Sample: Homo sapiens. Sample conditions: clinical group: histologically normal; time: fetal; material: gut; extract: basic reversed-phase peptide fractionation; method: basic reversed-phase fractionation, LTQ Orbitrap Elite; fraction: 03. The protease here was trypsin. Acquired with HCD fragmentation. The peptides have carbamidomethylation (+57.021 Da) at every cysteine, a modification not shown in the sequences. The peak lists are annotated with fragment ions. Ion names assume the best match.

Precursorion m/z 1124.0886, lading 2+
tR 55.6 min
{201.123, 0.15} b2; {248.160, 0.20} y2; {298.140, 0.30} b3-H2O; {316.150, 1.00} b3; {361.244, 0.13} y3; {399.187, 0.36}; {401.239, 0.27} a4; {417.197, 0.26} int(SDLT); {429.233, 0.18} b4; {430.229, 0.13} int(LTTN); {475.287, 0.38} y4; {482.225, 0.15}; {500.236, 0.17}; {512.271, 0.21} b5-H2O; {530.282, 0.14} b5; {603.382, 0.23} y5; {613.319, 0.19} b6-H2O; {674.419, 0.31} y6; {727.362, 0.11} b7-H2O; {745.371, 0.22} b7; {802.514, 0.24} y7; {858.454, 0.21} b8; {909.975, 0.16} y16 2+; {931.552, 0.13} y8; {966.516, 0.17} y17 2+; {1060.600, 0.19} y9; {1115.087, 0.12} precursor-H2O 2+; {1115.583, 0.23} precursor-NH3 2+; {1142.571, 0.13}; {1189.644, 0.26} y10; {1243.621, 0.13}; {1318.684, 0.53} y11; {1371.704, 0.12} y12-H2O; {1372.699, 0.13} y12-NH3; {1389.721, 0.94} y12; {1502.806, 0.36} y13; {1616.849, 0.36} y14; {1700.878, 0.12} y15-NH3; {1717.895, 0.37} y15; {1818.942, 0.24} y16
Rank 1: ISDLTTNLAEEEEKAKNLTK, 99%
Share of listed intensity explained: 91% | From protein: Myosin-11 (MYH11, P35749) | Location: 1008-1027 | Species: Homo sapiens | Observed mass: 2246.163 Da